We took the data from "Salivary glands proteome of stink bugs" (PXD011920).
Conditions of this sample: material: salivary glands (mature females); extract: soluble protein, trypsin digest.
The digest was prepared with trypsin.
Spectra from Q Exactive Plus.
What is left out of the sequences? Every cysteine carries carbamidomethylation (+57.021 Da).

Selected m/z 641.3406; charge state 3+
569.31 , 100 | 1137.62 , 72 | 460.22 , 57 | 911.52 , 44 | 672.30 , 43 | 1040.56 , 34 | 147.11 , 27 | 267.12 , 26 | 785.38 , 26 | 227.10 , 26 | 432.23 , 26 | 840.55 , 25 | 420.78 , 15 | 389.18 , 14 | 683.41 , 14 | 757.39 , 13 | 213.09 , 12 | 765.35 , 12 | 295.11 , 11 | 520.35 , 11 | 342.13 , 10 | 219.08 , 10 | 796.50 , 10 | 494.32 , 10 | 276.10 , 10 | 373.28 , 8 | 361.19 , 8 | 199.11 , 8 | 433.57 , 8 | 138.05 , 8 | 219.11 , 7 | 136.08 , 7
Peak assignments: Imm-Y (136.08) | y1 (147.11) | internal-PE-CO (199.11) | internal-PD (213.09) | b2 (219.08) | internal-PE (227.10) | b3 (276.10) | internal-PED (342.13) | a4 (361.19) | y3 (373.28) | b4 (389.18) | a5 (432.23) | b5 (460.22) | y4 (520.35) | y9²⁺ (569.31) | b7 (672.30) | y5 (683.41) | a8 (757.39) | internal-PEDLYF (765.35) | b8 (785.38) | y6 (796.50) | y7 (911.52) | y8 (1040.56) | y9 (1137.62)
Matches:
1. AM[+15.9949]GLAPDLPEDLYFLIK	99%
Explained intensity: 85%; Bonds covered: 13 of 16; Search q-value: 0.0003; Precursor neutral mass: 1921.000 Da